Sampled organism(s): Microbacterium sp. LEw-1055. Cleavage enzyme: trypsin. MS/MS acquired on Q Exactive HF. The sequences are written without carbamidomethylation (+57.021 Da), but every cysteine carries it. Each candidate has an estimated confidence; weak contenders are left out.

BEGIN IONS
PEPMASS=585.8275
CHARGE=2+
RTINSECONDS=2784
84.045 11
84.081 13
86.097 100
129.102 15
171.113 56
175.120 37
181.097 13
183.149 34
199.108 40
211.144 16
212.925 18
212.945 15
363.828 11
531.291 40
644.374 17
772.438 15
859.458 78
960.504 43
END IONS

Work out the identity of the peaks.
mz,ion
86.097,imm(L/I)
859.458,y9
171.113,internal-IG
960.504,y10
199.108,internal-PT
531.291,y5
175.120,y1
183.149,a2
644.374,y6
211.144,b2
772.438,y8
181.097,internal-PT-H2O
84.045,imm(E-H2O)

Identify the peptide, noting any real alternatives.
LPTSGAIGEAVR - high, 99%

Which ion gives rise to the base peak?
At m/z 86.097 the ion is imm(L/I), which denotes the immonium ion of leucine or isoleucine.

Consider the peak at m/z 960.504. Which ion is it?
That peak, m/z 960.504, is y10: the last 10 residues (TSGAIGEAVR), charge 1+.

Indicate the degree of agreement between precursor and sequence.
m/z (calc) = 585.8275; error = 0.0 ppm.

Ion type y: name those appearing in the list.
y1, y5, y6, y8, y9 and y10.